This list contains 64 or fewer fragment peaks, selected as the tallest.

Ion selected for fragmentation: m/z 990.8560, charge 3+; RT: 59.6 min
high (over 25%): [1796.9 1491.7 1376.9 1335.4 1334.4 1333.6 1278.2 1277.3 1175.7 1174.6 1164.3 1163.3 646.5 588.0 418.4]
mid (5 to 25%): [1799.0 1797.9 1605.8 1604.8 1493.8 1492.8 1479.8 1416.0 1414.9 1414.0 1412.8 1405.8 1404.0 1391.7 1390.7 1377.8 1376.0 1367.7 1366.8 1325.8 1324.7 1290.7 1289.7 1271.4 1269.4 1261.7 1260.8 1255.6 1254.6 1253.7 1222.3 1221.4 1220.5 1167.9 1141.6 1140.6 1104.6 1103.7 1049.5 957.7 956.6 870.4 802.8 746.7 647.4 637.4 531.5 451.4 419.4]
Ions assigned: 451.4 y1 +K[iTRAQ8plex], 637.4 y3 +GE, 956.6 y5 +YR, 1103.7 y6 +F, 1174.6 y7 +A, 588.0 y7²⁺, 1289.7 y8 +D, 1390.7 y9 +T, 1491.7 y10 +T, 1604.8 y11 +I, 802.8 y11²⁺, 1163.3 y17²⁺, 1220.5 y18²⁺ +D, 1277.3 y19²⁺ +L, 418.4 b1 +[iTRAQ8plex]-I, 531.5 b2 +L, 646.5 b3 +D, 1140.6 b7, 1253.7 b8 +L, 1366.8 b9 +L, 1479.8 b10 +I, 1796.9 b13 +TTD, 1167.9 b17²⁺, 1260.8 b19²⁺ +GE, 746.7 y10²⁺ or y16³⁺, 419.4 b1 iso1, 647.4 b3 iso1, 957.7 y5 iso1, 1104.6 y6 iso1, 1141.6 b7 iso1, 1175.7 y7 iso1, 1254.6 b8 iso1, 1290.7 y8 iso1, 1391.7 y9 iso1, 1492.8 y10 iso1, 1605.8 y11 iso1, 1797.9 b13 iso1
Call: [iTRAQ8plex]-ILDSSC[Carbamidomethyl]C[Carbamidomethyl]LLITTDAFYRGEK[iTRAQ8plex] (0.99)
PTMs: an iTRAQ 8-plex tag on the N-terminus, carbamidomethylation on C6, carbamidomethylation on C7 and an iTRAQ 8-plex tag on K20; Molecular formula: C116[13C]14H212N32[15N]2O40S2; Calculated monoisotopic mass: 2969.5452 Da; Share of listed intensity explained: 58%; Backbone bonds with an ion: 14 of 19; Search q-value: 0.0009; Protein: Propionate--CoA ligase (Acss2, A0A8I6GJ11); Position in protein: 217-236; Measured neutral mass: 2969.546 Da; Residues whose order the peaks leave open: S4-C7, Y16-R17, G18-E19

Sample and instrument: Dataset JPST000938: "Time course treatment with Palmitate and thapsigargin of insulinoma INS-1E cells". Biological source: Rattus rattus. Experimental condition: material: INS-1E insulinoma cells; strain: INS-1E. Proteins were proteolysed with trypsin. The fragmentation method was CID, and the measurements were made on LTQ Orbitrap Velos. MS2 resolution: low (0.5 m/z tolerance).